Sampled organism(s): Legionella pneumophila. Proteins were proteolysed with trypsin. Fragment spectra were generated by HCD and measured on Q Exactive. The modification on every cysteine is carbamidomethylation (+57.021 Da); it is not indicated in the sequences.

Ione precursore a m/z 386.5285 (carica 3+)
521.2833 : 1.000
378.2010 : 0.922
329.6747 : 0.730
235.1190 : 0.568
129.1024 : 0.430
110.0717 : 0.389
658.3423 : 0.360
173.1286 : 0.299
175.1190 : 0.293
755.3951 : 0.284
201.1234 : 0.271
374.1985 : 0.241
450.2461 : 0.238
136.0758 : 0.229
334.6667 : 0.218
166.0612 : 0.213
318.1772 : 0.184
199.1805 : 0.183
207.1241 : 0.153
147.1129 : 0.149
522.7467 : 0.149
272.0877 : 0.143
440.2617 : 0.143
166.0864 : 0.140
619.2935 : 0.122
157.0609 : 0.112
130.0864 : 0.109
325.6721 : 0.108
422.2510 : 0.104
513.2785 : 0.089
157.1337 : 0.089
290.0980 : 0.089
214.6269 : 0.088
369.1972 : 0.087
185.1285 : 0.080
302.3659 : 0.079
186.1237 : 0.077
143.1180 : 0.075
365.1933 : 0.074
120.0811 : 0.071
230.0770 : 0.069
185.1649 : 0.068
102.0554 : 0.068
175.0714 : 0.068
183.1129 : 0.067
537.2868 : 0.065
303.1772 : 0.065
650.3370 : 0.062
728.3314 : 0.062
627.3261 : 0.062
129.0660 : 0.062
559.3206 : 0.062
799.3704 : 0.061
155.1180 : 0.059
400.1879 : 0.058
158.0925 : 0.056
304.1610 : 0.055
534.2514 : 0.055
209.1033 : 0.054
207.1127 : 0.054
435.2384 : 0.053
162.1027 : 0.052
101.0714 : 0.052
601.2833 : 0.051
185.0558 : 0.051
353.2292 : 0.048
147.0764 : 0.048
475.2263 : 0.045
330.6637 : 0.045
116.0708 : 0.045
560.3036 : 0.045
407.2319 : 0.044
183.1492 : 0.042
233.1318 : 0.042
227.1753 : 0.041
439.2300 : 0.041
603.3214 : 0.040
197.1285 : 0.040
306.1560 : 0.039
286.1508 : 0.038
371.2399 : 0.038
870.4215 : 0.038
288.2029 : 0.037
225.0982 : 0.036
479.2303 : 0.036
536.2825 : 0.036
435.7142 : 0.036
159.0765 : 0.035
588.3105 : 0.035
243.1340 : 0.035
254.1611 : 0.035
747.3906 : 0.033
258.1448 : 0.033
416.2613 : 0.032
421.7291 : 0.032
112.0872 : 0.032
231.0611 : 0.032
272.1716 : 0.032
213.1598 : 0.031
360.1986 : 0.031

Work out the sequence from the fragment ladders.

Precursor m/z = 386.5285, charge = 3+, neutral mass = 1156.564 Da.

y series, reading in from the C-terminus, initial value water plus a proton (19.018):
y1 175.1190: +156.1012 = R
y2 303.1772: +128.0582 = Q
y3 450.2461: +147.0689 = F
y4 521.2833: +71.0372 = A
y5 658.3423: +137.0590 = H
y6 755.3951: +97.0528 = P
y7 870.4215: +115.0264 = D
MH+ exceeds the last y ion by 287.15, corresponding to a gap consistent with M + R

The steps fix [287.15]DPHAFQR, where a mass stands for residues that they leave open.

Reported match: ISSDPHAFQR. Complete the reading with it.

ISS weighs 287.148, for the gap of 287.15.
Whole peptide: calculated 1156.563 Da, measured 1156.564.

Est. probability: 0.99
Marked peaks: 521.28 y4 | 378.20 y6++ | 329.67 y5++ | 235.12 internal PH | 110.07 imm. H | 658.34 y5 | 173.13 a2 | 175.12 y1 | 755.40 y6 | 201.12 b2 | 450.25 y3 | 207.12 internal PH-CO | 522.75 y9++ | 272.09 internal SSD-H2O | 157.06 internal SS-H2O | 290.10 internal SSD | 120.08 imm. F | 175.07 internal SS | 183.11 b2-H2O | 303.18 y2 | 158.09 y1-NH3 | 209.10 internal HA | 101.07 imm. Q | 147.08 internal SS-CO | 306.16 internal PHA | 286.15 y2-NH3 | 870.42 y7 | 479.23 y8++ | 435.71 y7++ | 112.09 imm. R-NH3